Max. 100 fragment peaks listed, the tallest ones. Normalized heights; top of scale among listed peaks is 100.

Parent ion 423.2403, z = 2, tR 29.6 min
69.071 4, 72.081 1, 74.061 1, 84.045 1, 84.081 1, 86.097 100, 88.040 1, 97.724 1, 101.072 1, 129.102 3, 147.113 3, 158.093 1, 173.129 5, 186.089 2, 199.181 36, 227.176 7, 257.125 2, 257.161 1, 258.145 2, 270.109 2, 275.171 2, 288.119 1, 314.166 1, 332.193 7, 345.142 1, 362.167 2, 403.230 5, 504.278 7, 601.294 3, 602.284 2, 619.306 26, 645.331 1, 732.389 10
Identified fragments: y1 +K at 147.113, y2 +Q at 275.171, y3 +G at 332.193, y4 +A at 403.230, y5 +T at 504.278, y6 +D at 619.306, y7 +L at 732.389, b2 +IL at 227.176, y1-H2O at 129.102, y2-H2O at 257.161, y2-NH3 at 258.145, y6-H2O at 601.294, y6-NH3 at 602.284, a2 at 199.181, internal-GQ-CO at 158.093, internal-GQ at 186.089, internal-AGQ at 257.125, internal-DTA-H2O at 270.109, internal-DTA at 288.119, internal-DTAG at 345.142, Imm-T at 74.061, Imm-Q-NH3 at 84.045, Imm-K-NH3 at 84.081, Imm-L/I at 86.097, Imm-D at 88.040, Imm-Q at 101.072
Plausible peptides:
1. ILDTAGQK, probability 99%
Formula: C36H64N10O13 | Monoisotopic mass: 844.4654 Da | Mass error: +0.7 ppm | Matched intensity: 94% | Backbone bonds with an ion: 7 of 7 | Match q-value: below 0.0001 | Measured neutral mass: 844.466 Da

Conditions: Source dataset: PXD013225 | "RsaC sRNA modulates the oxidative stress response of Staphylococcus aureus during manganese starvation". The sample material stems from Staphylococcus aureus. Sample details: material: cytoplasmic proteins; method: label-free nanoLC-MS/MS. The protease here was trypsin.